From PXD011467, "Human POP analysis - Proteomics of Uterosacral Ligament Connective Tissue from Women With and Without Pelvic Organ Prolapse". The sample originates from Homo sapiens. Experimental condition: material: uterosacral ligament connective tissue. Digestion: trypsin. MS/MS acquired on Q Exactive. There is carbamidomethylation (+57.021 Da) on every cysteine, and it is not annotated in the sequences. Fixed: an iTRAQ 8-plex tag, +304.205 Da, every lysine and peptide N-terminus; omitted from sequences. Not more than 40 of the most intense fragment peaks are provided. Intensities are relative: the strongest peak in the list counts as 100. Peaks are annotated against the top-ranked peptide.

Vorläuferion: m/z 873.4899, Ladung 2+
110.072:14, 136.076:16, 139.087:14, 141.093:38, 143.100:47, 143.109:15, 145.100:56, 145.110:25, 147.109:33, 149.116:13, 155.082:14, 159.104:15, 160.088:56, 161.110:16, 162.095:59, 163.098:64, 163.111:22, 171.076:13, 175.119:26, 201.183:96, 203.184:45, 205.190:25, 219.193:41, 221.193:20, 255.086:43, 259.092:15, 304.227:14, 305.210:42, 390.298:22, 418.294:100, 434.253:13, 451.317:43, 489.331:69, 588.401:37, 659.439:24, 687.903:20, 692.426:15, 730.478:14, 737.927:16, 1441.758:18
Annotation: 136.076: Y immonium | 305.210: whole tag | 390.298: a1 | 418.294: b1 | 451.317: y1 | 489.331: b2 | 588.401: b3 | 659.439: b4 | 730.478: b5
Call: IAVAAQNCYK
Match probability: 99%
Modifications: only the fixed ones
Theoretical neutral mass: 1744.9755 Da
Precursor mass error: -5.9 ppm
Bonds covered: 6 of 9
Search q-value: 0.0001
Protein: Triosephosphate isomerase (TPI1, P60174)
Measured neutral mass: 1744.965 Da